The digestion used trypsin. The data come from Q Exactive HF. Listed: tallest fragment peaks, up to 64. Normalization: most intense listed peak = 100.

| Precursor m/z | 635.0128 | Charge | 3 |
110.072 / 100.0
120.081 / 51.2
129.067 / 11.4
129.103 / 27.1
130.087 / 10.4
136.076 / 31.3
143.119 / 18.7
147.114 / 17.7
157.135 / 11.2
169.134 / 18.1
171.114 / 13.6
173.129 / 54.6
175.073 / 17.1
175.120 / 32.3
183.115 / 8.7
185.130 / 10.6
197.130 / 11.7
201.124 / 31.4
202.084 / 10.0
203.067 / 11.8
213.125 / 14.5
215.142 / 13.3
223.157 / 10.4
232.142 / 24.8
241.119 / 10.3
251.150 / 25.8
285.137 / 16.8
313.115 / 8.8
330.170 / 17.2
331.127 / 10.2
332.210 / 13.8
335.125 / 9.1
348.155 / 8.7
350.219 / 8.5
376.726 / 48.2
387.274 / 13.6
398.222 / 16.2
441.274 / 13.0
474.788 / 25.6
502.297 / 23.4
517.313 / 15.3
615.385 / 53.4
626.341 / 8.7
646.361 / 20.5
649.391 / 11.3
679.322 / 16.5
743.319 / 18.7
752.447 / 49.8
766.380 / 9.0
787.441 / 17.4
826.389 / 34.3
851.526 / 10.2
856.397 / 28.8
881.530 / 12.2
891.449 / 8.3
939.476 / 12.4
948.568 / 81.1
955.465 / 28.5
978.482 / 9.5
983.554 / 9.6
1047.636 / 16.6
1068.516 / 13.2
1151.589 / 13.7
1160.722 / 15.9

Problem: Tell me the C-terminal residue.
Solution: L/I = leucine or isoleucine.

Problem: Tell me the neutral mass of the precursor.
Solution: Evaluating 3 × (m/z − 1.00728) gives 1902.017 Da.

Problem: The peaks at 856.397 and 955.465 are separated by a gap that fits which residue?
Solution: The residue mass of valine (V) is 99.068, which matches the gap of 99.068.

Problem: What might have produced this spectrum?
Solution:
1. DSQQFHLVPVHLDRVL [99%]

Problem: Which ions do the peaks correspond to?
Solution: 387.274 (y3) | 502.297 (y4) | 615.385 (y5) | 752.447 (y6) | 376.726 (y6++) | 948.568 (y8) | 474.788 (y8++) | 1047.636 (y9) | 1160.722 (y10) | 649.391 (y11++) | 203.067 (b2) | 331.127 (b3) | 743.319 (b6) | 856.397 (b7) | 955.465 (b8) | 1151.589 (b10) | 313.115 (b3-H2O) | 175.073 (a2) | 169.134 (int VP-CO) | 197.130 (int VP) | 223.157 (int HL-CO) | 251.150 (int HL) | 285.137 (int FH) | 350.219 (int HLV) | 398.222 (int FHL) | 110.072 (imm. H) | 120.081 (imm. F)